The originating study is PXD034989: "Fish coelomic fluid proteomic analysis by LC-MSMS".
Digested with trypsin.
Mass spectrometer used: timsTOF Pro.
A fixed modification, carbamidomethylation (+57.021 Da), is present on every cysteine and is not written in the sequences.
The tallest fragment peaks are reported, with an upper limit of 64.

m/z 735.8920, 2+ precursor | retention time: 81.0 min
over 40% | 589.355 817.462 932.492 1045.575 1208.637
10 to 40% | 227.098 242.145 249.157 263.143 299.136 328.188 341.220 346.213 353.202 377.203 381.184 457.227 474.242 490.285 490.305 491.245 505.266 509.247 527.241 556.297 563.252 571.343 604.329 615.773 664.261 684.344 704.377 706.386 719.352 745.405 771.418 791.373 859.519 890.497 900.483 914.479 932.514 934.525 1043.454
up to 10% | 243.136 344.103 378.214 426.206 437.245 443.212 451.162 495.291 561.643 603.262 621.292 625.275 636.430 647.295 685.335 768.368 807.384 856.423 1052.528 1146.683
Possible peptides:
1. VYYLDLDVLETK 99%
Modifications: none
Mass error: +2.8 ppm
Backbone bonds with an ion: 8 of 11
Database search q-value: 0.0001
Explained peaks: y_3 +ETK (377.203) | y_4 +L (490.285) | y_5 +V (589.355) | y_6 +D (704.377) | y_7 +L (817.462) | y_8 +D (932.492) | y_9 +L (1045.575) | y_10 +Y (1208.637) | b_2 +VY (263.143) | b_3 +Y (426.206) | y_5-H2O (571.343) | y_8-H2O (914.479) | internal-LE (243.136) | internal-LDV (328.188) | internal-DLDV (443.212) | internal-LDLD (457.227) | internal-YLDL (505.266)